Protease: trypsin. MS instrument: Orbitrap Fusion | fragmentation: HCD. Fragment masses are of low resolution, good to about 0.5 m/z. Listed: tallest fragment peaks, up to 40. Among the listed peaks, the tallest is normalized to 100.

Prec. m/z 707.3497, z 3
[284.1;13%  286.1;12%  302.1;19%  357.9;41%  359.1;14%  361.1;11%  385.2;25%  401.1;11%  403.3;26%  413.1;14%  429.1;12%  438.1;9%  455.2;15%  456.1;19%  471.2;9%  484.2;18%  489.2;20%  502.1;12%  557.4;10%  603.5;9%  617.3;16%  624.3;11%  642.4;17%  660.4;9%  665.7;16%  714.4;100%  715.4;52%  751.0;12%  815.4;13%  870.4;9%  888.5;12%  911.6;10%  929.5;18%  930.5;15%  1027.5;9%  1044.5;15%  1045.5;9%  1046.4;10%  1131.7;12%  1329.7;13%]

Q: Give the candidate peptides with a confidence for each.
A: TAETVTGIDTSDNTPQQTIK
Chance of being right: 99%

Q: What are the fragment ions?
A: y6 (714.4); y6 M+1 (715.4); y6++ (357.9); b4 (403.3); b4-H2O (385.2); y4 (489.2); b3 (302.1); y8 (929.5); b5-H2O (484.2); b7-H2O (642.4); y5 (617.3); y9 (1044.5); b3-H2O (284.1); y7 (815.4); y10 (1131.7); b5 (502.1); b9 (888.5); y3 (361.1); y8-H2O (911.6); y10-H2O++ (557.4); y9-NH3 (1027.5); y9 M+1 (1045.5); b9-H2O (870.4); y4-H2O (471.2); b7 (660.4)

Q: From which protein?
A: Small ribosomal subunit protein cS23z (At1g68590, Q9SX22), residues 56 to 75 (other genes whose proteins hold it: 1).